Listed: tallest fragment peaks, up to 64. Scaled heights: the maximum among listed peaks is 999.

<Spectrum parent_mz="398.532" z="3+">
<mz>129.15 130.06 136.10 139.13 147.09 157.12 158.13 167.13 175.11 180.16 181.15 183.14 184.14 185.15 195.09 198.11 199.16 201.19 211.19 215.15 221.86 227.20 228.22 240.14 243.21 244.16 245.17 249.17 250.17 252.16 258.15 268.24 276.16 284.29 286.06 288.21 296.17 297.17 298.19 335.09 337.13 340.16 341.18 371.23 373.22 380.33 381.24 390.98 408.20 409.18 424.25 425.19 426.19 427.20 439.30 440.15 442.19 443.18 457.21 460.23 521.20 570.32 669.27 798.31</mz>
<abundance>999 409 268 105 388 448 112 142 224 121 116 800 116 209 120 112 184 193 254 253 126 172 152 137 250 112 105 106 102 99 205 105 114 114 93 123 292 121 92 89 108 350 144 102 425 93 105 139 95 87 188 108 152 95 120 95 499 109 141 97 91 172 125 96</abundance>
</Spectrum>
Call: SPIEVKS[Phospho]PEK 0.95
PTMs: phosphorylation on S7
Chemical formula: C49H85N12O20P
Calculated mass: 1192.5741 Da
Bonds covered: 4 of 9
Peak annotations:
- 147.09: y1
- 276.16: y2
- 373.22: y3
- 185.15: b2
- 129.15: y1-H2O
- 258.15: y2-H2O
- 442.19: y4-H3PO4
- 167.13: b2-H2O
- 157.12: a2
- 443.18: y4-H3PO4 13C

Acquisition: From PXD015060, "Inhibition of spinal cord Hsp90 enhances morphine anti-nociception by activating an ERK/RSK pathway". The sample under study is from Mus musculus. Experimental condition: material: spinal cord lysate; extract: SDS-PAGE gel slice, in-gel trypsin digest. Recorded on Orbitrap Fusion Lumos. MS2 resolution: low (0.5 m/z tolerance).